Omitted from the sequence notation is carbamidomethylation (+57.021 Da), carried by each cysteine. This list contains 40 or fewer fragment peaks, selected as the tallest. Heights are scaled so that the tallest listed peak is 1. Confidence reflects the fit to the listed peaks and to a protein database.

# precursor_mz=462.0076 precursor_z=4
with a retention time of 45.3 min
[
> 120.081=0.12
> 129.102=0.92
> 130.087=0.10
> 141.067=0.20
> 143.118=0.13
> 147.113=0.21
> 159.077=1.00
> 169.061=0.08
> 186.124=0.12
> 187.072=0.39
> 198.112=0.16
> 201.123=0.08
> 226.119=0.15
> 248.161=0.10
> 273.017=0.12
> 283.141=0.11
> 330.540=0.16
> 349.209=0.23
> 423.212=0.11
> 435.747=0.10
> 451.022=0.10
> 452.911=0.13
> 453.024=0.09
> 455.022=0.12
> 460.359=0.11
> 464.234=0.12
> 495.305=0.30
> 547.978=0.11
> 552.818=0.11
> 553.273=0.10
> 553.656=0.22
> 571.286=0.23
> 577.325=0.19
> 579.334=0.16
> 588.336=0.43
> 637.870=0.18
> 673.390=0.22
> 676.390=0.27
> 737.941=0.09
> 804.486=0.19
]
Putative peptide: DAANKAVADGKKVIDTTK
Match probability: 0.99
Other possibilities: -
PTMs: none
Chemical formula: C78H137N23O28
Mass error: +0.5 ppm
Explained intensity: 75%
Bond coverage: 13 of 17
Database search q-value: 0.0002
From protein: Perilipin-4-like isoform X1 (LOC113502218, A0A7E5WFK9)
Measured neutral mass: 1844.001 Da
Residues the ladder does not order: D1-A2, A3-K5, G10-K11
Annotated peaks:
  129.10 y1-H2O
  130.09 y1-NH3
  147.11 y1
  159.08 a2
  169.06 b2-H2O
  186.12 internal-GK
  187.07 b2
  248.16 y2
  330.54 y9+++
  349.21 y3
  464.23 y4
  495.31 y9++
  552.82 y10++
  553.27 b6-H2O
  553.66 y16+++
  571.29 b6
  577.33 y5
  579.33 y11-H2O++
  588.34 y11++
  637.87 y12++
  673.39 y13++
  676.39 y6
  804.49 y7

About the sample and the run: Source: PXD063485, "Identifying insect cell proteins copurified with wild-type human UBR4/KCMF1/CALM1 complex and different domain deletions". Organism of origin: Trichoplusia ni. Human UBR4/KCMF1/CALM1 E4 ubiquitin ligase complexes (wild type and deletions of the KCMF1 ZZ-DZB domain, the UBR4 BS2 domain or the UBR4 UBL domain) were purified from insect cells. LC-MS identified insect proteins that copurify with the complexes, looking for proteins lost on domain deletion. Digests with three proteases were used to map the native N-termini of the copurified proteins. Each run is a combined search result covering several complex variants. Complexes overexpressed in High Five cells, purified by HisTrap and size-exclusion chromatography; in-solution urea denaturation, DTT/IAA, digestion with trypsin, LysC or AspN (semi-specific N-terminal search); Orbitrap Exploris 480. Sample details: strain: High Five cells; material: purified recombinant human UBR4/KCMF1/CALM1 complex with copurified insect proteins; extract: HisTrap affinity and size-exclusion purification. Proteolytic enzyme: Asp-N. Fragment spectra were generated by HCD and measured on Orbitrap Exploris 480.